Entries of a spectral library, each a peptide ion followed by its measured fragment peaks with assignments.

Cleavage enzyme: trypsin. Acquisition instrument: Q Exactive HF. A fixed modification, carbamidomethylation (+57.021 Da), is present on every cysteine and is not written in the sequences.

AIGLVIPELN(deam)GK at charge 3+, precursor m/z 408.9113
86.097 100 L/I immonium
97.065 1
102.055 1 E immonium
110.072 5
113.319 1
117.660 1
120.081 9
129.102 15 y1-H2O
130.086 4 y1-NH3
133.086 1
136.075 5
141.091 1
143.118 13 internal-IG-CO
147.112 9 y1
157.133 26 a2
171.112 15 internal-IG
175.119 2
185.128 11 b2
185.165 7 internal-LV-CO
187.096 2
197.128 2
199.107 9 internal-PE-CO
201.124 2
204.134 19 y2
211.180 1
213.159 2 internal-LV
215.126 13
225.159 6
226.017 1
227.102 20 internal-PE
227.176 1
239.175 5
242.150 18 b3
245.139 1
253.191 1
270.181 16 internal-GLV
283.139 1
284.195 2 internal-IGL
296.196 2
301.151 2 y3-H2O
310.212 1 internal-VIP
313.223 2
319.161 23 y3
327.238 13 a4
329.673 9 y6^2
335.149 4
340.186 7 internal-IPE
341.219 15
355.233 11 b4
414.235 4 y4-H2O
426.306 4 a5
432.245 14 y4
454.302 2 b5
455.212 8 internal-PELN(deam)
512.236 1 internal-PELN(deam)G
530.236 1
543.276 2 y5-H2O
561.288 5 y5
603.354 1
640.330 5 y6-H2O
646.351 1
647.346 1
658.339 16 y6
704.383 1
Chance of being right: 0.99

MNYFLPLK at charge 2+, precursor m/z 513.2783
72.081 16
74.061 3
84.045 8
84.081 12 K-NH3 immonium
86.097 30 L/I immonium
102.055 5
104.053 100 M immonium
110.071 8
117.037 3
120.081 50 F immonium
125.071 3
129.066 6
129.102 18 y1-H2O
130.086 14 y1-NH3
136.075 20 Y immonium
147.113 38 y1
155.081 4
171.113 2
173.074 3
173.092 4
175.118 4
181.061 3
183.149 21 internal-LP-CO
187.106 3
198.087 2
201.069 23
211.144 22 internal-LP
218.096 5 a2
219.148 3
229.064 13 b2-NH3
233.164 3 internal-FL-CO
240.097 4
242.186 3 y2-H2O
246.090 25 b2
250.118 8 internal-NY-CO
260.196 13 y2
261.159 2 internal-FL
270.108 7
274.187 3
278.113 9 internal-NY
283.144 9 internal-YF-CO
294.181 6
310.176 3
311.139 8 internal-YF
339.239 5 y3-H2O
341.182 3
357.249 86 y3
362.170 3
364.131 6
380.161 4
399.211 4
407.220 5
408.151 3
409.152 6 b3
425.181 15 internal-NYF
430.730 3
470.333 17 y4
511.202 5
522.297 4
617.401 8 y5
675.355 3
780.465 7 y6
822.420 2
894.501 3 y7
Chance of being right: 0.99